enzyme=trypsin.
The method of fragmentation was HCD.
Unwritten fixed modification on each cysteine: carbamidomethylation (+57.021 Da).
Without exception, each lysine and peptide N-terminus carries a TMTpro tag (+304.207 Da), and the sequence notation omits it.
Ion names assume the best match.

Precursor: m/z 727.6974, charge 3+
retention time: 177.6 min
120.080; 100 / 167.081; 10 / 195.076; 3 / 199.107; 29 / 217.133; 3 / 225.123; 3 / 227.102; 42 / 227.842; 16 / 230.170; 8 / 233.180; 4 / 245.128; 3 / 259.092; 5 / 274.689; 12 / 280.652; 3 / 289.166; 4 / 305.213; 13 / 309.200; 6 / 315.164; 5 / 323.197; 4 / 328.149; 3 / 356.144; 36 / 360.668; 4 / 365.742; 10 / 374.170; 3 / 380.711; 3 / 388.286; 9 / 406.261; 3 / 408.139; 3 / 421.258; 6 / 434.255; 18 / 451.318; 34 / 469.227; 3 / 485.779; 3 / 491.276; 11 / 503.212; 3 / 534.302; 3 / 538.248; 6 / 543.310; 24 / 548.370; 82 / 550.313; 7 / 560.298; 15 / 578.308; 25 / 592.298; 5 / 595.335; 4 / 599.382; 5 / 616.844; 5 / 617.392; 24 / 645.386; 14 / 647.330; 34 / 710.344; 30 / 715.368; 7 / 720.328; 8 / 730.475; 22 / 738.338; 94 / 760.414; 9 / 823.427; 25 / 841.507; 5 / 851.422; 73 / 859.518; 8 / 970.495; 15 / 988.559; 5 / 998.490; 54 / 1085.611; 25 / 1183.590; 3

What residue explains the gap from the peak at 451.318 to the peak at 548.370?
For a gap of 97.052, the match is proline (P), with residue mass 97.053.

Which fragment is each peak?
120.080 → immonium F
199.107 → int. PE-28
217.133 → int. FP-28
227.102 → int. PE
245.128 → int. FP
259.092 → int. EE
274.689 → y2^2+
305.213 → intact tag
309.200 → y3-98^2+
356.144 → int. PEE
365.742 → y4-98^2+
374.170 → int. FPE
406.261 → a1
434.255 → b1
451.318 → y1
469.227 → int. PEEL
491.276 → b2
503.212 → int. FPEE
543.310 → y7-98^2+
548.370 → y2
550.313 → a3
560.298 → b3-18
578.308 → b3
592.298 → y7^2+
616.844 → y8-98^2+
617.392 → y3-98
710.344 → a4
715.368 → y3
720.328 → b4-18
730.475 → y4-98
738.338 → b4
823.427 → a5
851.422 → b5
859.518 → y5-98
970.495 → a6
988.559 → y6-98
998.490 → b6
1085.611 → y7-98
1183.590 → y7

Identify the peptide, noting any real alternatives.
EGSCIFPEELS[+79.9663]PK - secure, 99%